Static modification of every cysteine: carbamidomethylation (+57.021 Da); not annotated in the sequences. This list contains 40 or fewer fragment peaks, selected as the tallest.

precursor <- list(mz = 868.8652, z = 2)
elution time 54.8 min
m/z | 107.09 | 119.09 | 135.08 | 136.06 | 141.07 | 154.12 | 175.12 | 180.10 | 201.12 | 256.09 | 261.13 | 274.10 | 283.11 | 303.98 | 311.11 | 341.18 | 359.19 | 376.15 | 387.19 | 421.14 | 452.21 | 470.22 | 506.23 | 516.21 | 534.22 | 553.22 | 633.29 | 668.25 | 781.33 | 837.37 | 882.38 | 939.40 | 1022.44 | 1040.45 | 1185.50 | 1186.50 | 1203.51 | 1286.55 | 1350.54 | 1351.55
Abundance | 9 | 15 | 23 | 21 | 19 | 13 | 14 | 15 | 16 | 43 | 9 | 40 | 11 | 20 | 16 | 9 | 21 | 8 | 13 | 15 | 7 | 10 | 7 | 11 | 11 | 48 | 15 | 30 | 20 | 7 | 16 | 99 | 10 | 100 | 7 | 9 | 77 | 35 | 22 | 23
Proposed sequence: GTDIM(+15.99)YTGTLDCW(+31.99)R
Probability correct: 90%
Chemical formula: C72H109N19O27S2 | Explained intensity: 81% | Bond coverage: 10 of 13 | Precursor neutral mass: 1735.716 Da | Residues the ladder does not order: G1-D3, C12-W13
Explained peaks: {"175.12": "y1", "553.22": "y3", "668.25": "y4", "781.33": "y5", "882.38": "y6", "939.40": "y7", "1040.45": "y8", "1203.51": "y9", "1350.54": "y10", "274.10": "b3", "387.19": "b4", "534.22": "b5", "1022.44": "y8-18", "1185.50": "y9-18", "1286.55": "y10-64", "141.07": "b2-18", "256.09": "b3-18", "470.22": "b5-64", "516.21": "b5-18", "633.29": "b6-64", "359.19": "a4", "506.23": "a5", "261.13": "int IM(+15.99)", "283.11": "int M(+15.99)Y-28", "311.11": "int M(+15.99)Y", "376.15": "int DIM(+15.99)", "1186.50": "y9-18 M+1", "1351.55": "y10 M+1"}

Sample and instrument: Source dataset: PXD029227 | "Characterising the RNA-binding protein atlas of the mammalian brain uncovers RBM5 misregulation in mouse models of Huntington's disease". The analysed material came from Mus musculus. Conditions of this sample: material: brain hemisphere dissociated cells; genotype: wild type (R6/2 littermate); treatment: not cross-linked; extract: oligo(dT) pull-down of RNA-bound peptides; method: Q Exactive HF, C18 nanoLC, DDA. Protease: trypsin. The technique used to fragment the peptides was HCD.